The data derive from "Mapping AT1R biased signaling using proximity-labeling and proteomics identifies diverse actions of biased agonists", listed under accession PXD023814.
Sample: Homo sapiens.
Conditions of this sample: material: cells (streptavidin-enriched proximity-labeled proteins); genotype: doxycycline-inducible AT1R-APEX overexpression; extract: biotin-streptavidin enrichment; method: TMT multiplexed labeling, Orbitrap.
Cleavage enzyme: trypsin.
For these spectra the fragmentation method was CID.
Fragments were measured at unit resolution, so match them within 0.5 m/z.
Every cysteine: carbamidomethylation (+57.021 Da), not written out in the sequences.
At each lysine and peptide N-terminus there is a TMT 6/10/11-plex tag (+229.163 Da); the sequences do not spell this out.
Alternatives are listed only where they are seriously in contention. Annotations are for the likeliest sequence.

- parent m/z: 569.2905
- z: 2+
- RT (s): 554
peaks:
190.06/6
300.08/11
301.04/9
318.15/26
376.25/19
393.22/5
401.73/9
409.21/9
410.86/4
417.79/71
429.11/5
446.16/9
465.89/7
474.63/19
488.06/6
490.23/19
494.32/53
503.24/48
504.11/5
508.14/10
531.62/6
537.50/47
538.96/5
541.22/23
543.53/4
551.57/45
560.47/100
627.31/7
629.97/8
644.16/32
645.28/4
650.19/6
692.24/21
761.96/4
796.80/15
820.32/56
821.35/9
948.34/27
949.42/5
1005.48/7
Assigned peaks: 190.06 -> y2 | 300.08 -> y3-H2O | 318.15 -> y3 | 393.22 -> b1 | 429.11 -> y4-NH3 | 446.16 -> y4 | 494.32 -> b2 | 560.47 -> parent-H2O(2+) | 627.31 -> y6-NH3 | 644.16 -> y6 | 645.28 -> y6 isotope | 692.24 -> b4 | 820.32 -> b5 | 821.35 -> b5 isotope | 948.34 -> b6 | 949.42 -> b6 isotope | 1005.48 -> b7
Best hit: YTPTQQGN
Estimated probability: 0.99
Mods: only the fixed ones; Error: -0.0 ppm; Matched intensity: 49%; Precursor neutral mass: 1136.566 Da